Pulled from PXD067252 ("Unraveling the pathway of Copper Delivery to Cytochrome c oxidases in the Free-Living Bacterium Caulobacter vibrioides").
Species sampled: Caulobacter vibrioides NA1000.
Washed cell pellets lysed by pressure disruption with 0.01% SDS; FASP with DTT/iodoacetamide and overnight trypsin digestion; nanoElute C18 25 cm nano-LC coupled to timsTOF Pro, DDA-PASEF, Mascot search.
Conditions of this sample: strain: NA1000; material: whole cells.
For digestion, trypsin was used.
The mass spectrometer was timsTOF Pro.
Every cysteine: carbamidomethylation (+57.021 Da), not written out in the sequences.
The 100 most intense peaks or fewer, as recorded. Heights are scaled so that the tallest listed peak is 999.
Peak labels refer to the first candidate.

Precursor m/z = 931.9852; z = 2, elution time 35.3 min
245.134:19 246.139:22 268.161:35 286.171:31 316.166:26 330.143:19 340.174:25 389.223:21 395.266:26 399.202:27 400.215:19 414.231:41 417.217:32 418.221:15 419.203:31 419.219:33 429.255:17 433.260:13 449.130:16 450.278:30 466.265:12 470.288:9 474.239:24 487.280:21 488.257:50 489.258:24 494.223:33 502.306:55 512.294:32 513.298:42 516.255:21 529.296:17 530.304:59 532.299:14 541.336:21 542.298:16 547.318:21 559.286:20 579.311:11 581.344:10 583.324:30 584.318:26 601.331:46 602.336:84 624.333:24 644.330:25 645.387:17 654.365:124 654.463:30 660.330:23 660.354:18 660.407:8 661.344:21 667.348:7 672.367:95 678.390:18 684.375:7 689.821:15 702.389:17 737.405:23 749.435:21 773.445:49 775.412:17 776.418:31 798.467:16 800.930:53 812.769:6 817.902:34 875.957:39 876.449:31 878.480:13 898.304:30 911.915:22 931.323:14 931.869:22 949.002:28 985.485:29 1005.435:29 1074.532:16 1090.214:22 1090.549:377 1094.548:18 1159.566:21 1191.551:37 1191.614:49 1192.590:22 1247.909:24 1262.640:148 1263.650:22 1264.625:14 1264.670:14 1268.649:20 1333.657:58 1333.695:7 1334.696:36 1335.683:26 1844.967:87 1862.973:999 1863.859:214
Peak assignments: 450.278 y3 +FKR, 678.390 y5 +VE, 749.435 y6 +A, 878.480 y7 +E, 1090.549 y9 +PD, 1191.614 y10 +T, 1262.640 y11 +A, 1333.657 y12 +A, 667.348 y12++, 245.134 b2 +IM, 316.166 b3 +A, 417.217 b4 +T, 530.304 b5 +L, 601.331 b6 +A, 672.367 b7 +A, 985.485 b10 +TPD, 433.260 y3-NH3, 488.257 y8-H2O++, 800.930 y15-H2O++, 399.202 b4-H2O, 512.294 b5-H2O, 583.324 b6-H2O, 654.365 b7-H2O, 389.223 a4, 502.306 a5, 1862.973 prec, 418.221 b4 isotope, 1263.650 y11 isotope
Rank 1: IMATLAATPDEAVEFKR (firm)
PTMs: none | Elemental formula: C82H135N21O26S | Calculated monoisotopic mass: 1861.9608 Da | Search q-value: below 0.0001 | Organism: Caulobacter vibrioides | Order taken from the database: I1-M2, P9-D10, V13-E14, F15-R17